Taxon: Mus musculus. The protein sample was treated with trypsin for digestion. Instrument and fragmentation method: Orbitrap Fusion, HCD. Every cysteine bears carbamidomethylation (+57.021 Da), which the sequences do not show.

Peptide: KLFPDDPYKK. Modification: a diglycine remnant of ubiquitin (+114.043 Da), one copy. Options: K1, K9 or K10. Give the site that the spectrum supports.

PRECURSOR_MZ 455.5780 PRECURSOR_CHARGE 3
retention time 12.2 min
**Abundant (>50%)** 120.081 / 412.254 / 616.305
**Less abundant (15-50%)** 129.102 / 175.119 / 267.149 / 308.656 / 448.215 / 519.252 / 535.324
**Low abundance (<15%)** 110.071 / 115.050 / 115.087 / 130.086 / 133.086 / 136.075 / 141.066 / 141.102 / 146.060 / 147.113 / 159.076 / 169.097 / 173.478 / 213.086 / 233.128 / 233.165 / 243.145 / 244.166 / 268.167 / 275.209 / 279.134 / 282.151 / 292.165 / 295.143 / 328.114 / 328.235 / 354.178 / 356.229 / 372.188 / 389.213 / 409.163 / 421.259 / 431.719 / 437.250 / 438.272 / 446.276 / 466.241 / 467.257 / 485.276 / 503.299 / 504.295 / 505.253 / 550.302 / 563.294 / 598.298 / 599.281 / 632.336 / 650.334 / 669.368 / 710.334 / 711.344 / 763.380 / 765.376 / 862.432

A modification at K1 accounts for b3 at 503.299, y4 at 535.324 and y7 at 862.432, whereas one at K9 does not. Fits K1, not K10: b3 at 503.299, y4 at 535.324 and y7 at 862.432. Answer: K1 (K[GG]LFPDDPYKK).

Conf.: very high
Fragment matches: F immonium = 120.081 | y1-H2O = 129.102 | y1-NH3 = 130.086 | Y immonium = 136.075 | y1 = 147.113 | b3-H2O++ = 243.145 | y4++ = 268.167 | y2 = 275.209 | b4-NH3++ = 292.165 | internal-PDD = 328.114 | a2 = 328.235 | b2 = 356.229 | y7++ = 431.719 | y3 = 438.272 | b3 = 503.299 | y8++ = 505.253 | y4 = 535.324 | y5-H2O = 632.336 | y6 = 765.376 | y7 = 862.432